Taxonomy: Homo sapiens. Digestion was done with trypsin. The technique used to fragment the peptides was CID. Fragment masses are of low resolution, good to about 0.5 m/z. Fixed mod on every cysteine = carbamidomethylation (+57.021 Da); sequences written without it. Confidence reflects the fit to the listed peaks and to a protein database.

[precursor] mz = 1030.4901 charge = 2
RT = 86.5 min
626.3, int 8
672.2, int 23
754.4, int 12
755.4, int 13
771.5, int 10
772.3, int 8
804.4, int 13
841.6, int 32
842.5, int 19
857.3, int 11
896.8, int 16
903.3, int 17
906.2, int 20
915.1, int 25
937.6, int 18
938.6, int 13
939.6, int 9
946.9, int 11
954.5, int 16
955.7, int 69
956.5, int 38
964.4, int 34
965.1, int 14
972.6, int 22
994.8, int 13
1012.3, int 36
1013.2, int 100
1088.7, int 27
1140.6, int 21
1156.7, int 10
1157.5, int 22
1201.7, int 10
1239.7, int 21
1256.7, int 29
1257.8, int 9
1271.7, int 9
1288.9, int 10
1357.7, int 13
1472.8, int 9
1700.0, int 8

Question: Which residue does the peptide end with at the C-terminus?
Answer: Asparagine, symbol N.

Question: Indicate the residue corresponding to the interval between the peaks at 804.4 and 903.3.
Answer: The separation is 98.9, consistent with valine (V) at residue mass 99.1.

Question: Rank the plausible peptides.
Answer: QKQEEESLGQVTDQVEVN
Probability: 99%
Next best: n/a

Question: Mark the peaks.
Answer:
mz,ion
626.3,b5-NH3
754.4,b6-H2O
755.4,b6-NH3
804.4,y7
841.6,b15-H2O++ or b7-H2O
903.3,y8
915.1,b16++
954.5,b8-H2O
955.7,b8-NH3 or b17-H2O++
964.4,b17++
972.6,b8
1088.7,y10
1140.6,b10-NH3
1157.5,b10
1201.7,y11
1239.7,b11-NH3
1256.7,b11
1257.8,b11 isotope
1271.7,y12-NH3
1288.9,y12
1357.7,b12
1472.8,b13
1700.0,b15

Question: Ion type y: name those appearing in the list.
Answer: y7, y8, y10, y11 and y12.

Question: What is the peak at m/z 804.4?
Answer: The peak at m/z 804.4 is the ion y7, which here means the last 7 residues (TDQVEVN), charge 1+.

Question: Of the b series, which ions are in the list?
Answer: b8, b10, b11, b12, b13, b15, b16 and b17.